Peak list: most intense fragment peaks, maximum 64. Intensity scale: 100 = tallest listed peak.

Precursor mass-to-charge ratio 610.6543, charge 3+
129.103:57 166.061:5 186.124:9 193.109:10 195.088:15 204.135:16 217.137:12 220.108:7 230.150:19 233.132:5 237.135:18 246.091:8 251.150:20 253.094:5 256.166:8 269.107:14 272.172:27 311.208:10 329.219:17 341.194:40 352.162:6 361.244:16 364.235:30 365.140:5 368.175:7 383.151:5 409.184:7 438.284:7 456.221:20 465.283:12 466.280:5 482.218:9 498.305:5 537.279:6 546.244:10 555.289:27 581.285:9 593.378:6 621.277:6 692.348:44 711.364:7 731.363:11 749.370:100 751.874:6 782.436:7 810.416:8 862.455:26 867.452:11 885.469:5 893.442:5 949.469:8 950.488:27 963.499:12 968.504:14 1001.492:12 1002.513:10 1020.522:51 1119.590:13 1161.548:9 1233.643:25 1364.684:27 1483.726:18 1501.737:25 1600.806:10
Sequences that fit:
* TKVHMNVGTIGHVDHGK, 0.99
Modifications: none; Calculated monoisotopic mass: 1828.9366 Da; Bonds covered: 14 of 16; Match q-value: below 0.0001; Neutral mass: 1828.941 Da
Fragment annotation: {"204.135": "y2 +GK", "341.194": "y3 +H", "456.221": "y4 +D", "555.289": "y5 +V", "692.348": "y6 +H", "749.370": "y7 +G", "862.455": "y8 +I", "963.499": "y9 +T", "1020.522": "y10 +G", "1119.590": "y11 +V", "1233.643": "y12 +N", "1364.684": "y13 +M", "1501.737": "y14 +H", "1600.806": "y15 +V", "230.150": "b2 +TK", "329.219": "b3 +V", "466.280": "b4 +H", "711.364": "b6 +MN", "867.452": "b8 +VG", "968.504": "b9 +T", "129.103": "y1-H2O", "186.124": "y2-H2O", "537.279": "y5-H2O", "731.363": "y7-H2O", "1002.513": "y10-H2O", "1483.726": "y14-H2O", "311.208": "b3-H2O", "950.488": "b9-H2O", "438.284": "a4", "195.088": "GH internal", "237.135": "VH internal", "246.091": "MN internal", "253.094": "DH internal", "269.107": "HM internal", "352.162": "HVD internal", "368.175": "VHM internal", "383.151": "HMN internal", "409.184": "GHVD internal", "482.218": "VHMN internal"}

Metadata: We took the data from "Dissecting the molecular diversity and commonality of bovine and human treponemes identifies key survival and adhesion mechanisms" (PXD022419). Sample conditions: organism: Treponema phagedenis; material: cell pellet. The peptides result from digestion with trypsin. For these measurements the instrument was Q Exactive.